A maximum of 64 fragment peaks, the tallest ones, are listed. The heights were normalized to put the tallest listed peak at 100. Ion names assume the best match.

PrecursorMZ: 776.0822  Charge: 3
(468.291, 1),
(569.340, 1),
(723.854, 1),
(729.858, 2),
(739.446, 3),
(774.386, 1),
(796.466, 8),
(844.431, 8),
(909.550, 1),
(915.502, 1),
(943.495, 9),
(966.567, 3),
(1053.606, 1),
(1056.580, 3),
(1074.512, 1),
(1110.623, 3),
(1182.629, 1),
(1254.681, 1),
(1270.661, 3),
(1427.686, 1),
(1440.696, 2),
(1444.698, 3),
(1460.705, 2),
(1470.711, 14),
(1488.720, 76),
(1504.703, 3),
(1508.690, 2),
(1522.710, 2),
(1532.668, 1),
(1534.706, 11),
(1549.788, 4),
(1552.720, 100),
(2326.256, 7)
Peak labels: y4 at 468.291; y5 +T at 569.340; y7 +GL at 739.446; y8 +G at 796.466; y9 +L at 909.550; y10 +G at 966.567; y11 +S at 1053.606; y12 +G at 1110.623; y13 +C[Carbamidomethyl] at 1270.661; b7 at 844.431; b8 +V at 943.495; b9 +I at 1056.580; a8 at 915.502
Suggested sequence: EYRPQVAVIC[Carbamidomethyl]GSGLGGLTAHLK
Probability: 99%
Calculated monoisotopic mass: 2325.2263 Da; Precursor mass error: -0.7 ppm; Explained intensity: 17%; Bonds covered: 11 of 21; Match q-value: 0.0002

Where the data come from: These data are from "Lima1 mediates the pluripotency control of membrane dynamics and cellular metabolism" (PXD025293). Sample origin: Mus musculus. Conditions of this sample: treatment: proximity-dependent biotinylation of Lima1 interactors; extract: anti-biotin antibody enrichment of biotinylated peptides. Digestion: trypsin. MS used: timsTOF Pro. Fragments with a clear isotope pattern were recalculated as singly charged ions.